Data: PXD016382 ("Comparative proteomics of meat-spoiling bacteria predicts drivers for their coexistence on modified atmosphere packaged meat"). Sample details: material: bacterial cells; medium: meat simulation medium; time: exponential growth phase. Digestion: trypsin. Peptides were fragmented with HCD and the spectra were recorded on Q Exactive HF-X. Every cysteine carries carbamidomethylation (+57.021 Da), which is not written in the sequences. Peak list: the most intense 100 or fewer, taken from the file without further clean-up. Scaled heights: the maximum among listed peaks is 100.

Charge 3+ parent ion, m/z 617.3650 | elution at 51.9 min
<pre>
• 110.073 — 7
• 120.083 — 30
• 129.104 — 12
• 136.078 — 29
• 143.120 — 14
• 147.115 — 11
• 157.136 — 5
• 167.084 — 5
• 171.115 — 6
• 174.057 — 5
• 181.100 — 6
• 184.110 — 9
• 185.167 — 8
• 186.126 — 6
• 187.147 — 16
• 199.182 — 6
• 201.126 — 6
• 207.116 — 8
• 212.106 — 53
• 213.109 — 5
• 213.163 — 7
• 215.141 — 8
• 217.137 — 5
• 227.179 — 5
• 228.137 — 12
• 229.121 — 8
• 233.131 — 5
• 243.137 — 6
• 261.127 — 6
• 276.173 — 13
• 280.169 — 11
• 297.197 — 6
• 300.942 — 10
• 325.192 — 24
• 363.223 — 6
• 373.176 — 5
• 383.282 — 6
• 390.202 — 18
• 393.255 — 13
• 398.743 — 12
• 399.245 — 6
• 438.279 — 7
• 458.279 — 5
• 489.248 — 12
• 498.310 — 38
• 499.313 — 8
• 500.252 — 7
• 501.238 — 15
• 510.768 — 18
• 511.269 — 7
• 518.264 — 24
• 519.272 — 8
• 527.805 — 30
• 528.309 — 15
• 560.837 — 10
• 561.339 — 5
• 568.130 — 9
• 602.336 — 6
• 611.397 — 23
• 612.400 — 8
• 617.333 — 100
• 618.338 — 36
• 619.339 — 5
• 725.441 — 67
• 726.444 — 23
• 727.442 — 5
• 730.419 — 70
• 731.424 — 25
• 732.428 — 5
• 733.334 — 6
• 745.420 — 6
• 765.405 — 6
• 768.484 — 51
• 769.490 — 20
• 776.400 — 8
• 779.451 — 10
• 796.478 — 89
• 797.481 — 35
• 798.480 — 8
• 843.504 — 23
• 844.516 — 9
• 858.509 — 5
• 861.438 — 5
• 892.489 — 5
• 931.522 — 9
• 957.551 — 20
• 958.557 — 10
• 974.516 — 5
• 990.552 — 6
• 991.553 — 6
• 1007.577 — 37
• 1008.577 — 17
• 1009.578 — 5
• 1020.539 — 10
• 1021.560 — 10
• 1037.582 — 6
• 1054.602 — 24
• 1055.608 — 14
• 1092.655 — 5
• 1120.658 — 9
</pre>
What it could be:
* RLLDLNAPNIIVQNEK 0.99
Mods: none
Precursor error: +16.8 ppm
Explained intensity: 67%
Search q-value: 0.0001
Observed mass: 1849.073 Da
Order not shown by the fragments: R1-L3, I11-V12, N14-E15
Ions assigned: b7 at 796.478 | y6 at 730.419 | b6 at 725.441 | int PN at 212.106 | a7 at 768.484 | b4 at 498.310 | b9 at 1007.577 | b7 M+1 at 797.481 | y9++ at 527.805 | y6 M+1 at 731.424 | int PNI at 325.192 | y9 at 1054.602 | y4 at 518.264 | b6 M+1 at 726.444 | y7 at 843.504 | b5 at 611.397 | y8 at 957.551 | a7 M+1 at 769.490 | y3 at 390.202 | b9 M+1 at 1008.577 | y4-NH3 at 501.238 | y9++ M+1 at 528.309 | y9 M+1 at 1055.608 | b7++ at 398.743 | y1-H2O at 129.104 | int LN at 228.137 | y1 at 147.115 | y8 M+1 at 958.557 | b10++ at 560.837 | b7-NH3 at 779.451 | int PN-CO at 184.110 | b10 at 1120.658 | int IV-CO at 185.167 | b4 M+1 at 499.313 | int LD at 229.121 | b5 M+1 at 612.400 | b7 M+2 at 798.480 | y4 M+1 at 519.272 | y4-H2O at 500.252 | int IV at 213.163 | int PNII at 438.279 | b9-NH3 at 990.552 | int LD-CO at 201.126 | y9-NH3 at 1037.582 | b6++ at 363.223 | b3 at 383.282 | b9-NH3 M+1 at 991.553 | b7++ M+1 at 399.245 | b5-H2O++ at 297.197 | int LL-CO at 199.182 | y6 M+2 at 732.428 | b10++ M+1 at 561.339 | b9 M+2 at 1009.578 | y3-NH3 at 373.176 | int LL at 227.179 | int PN M+1 at 213.109 | b6 M+2 at 727.442